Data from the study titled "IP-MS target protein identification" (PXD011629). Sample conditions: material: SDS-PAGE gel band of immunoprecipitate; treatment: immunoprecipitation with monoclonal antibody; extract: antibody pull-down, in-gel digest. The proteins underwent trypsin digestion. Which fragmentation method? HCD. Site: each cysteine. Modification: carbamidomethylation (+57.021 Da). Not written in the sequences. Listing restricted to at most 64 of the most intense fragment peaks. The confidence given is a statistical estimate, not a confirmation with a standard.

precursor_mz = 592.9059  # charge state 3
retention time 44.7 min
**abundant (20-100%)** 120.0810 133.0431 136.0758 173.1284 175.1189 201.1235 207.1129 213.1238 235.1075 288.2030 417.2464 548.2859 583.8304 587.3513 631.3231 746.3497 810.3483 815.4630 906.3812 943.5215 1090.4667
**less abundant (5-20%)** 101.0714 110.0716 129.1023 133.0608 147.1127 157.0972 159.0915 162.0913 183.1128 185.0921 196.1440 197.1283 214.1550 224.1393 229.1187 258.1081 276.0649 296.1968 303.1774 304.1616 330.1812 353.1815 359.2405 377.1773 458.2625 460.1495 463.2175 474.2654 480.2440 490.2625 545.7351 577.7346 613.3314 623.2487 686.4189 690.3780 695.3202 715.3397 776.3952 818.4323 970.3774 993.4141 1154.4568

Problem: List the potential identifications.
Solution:
#1 FSLDCPSCDM(+15.99)MELR | confident, 98%

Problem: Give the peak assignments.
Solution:
120.08 → imm F
175.12 → y1
288.20 → y2
207.11 → a2
746.35 → y6-64
548.29 → y4
133.04 → imm C(cam)
631.32 → y5-64
906.38 → y7-64
235.11 → b2
810.35 → y6
1090.47 → y9-64
417.25 → y3
993.41 → y8-64
695.32 → y5
970.38 → y7
463.22 → b4
460.15 → internal-DCPS
577.73 → y9^2+
330.18 → b3-18
1154.46 → y9
545.74 → y9-64^2+
623.25 → b5